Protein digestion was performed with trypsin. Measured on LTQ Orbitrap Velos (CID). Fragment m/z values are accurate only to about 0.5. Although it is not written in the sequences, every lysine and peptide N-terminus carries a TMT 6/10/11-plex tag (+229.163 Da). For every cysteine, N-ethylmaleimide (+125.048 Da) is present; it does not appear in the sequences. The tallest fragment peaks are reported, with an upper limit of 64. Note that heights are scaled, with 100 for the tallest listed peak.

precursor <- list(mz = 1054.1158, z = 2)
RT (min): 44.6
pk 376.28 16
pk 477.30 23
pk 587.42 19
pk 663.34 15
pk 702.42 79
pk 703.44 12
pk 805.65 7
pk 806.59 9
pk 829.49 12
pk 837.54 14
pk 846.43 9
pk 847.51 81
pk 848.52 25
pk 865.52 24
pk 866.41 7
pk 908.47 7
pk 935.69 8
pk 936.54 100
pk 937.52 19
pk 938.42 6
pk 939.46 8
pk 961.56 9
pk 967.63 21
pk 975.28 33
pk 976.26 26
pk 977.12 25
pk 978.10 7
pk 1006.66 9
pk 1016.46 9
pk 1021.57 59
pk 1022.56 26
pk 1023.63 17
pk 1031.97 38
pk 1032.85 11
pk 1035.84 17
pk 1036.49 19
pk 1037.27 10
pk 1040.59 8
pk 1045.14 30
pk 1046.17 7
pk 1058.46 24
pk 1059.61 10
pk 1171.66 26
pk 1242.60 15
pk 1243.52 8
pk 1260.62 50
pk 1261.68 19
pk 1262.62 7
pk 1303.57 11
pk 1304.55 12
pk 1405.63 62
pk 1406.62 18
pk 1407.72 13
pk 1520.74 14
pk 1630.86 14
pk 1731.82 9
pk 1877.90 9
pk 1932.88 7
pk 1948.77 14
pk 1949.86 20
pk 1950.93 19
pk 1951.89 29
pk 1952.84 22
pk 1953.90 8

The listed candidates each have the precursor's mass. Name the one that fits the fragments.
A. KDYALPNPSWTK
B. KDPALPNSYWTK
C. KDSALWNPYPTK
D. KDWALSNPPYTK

(A)

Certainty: secure
Fragment assignments: y1 at 376.28; y2 at 477.30; b1 at 587.42; y3 at 663.34; b2 at 702.42; b2 M+1 at 703.44; y5-H2O at 829.49; a3 at 837.54; y5 at 847.51; b3 at 865.52; b3 M+1 at 866.41; a4 at 908.47; b4 at 936.54; b4 M+1 at 937.52; y6 at 961.56; a5 at 1021.57; y7-H2O at 1040.59; precursor-H2O^2 at 1045.14; y7 at 1058.46; y7 M+1 at 1059.61; y8 at 1171.66; y9 at 1242.60; y9 M+1 at 1243.52; b7 at 1260.62; b7 M+1 at 1261.68; y10 at 1405.63; y10 M+1 at 1406.62; y11 at 1520.74; b10 at 1630.86; b11 at 1731.82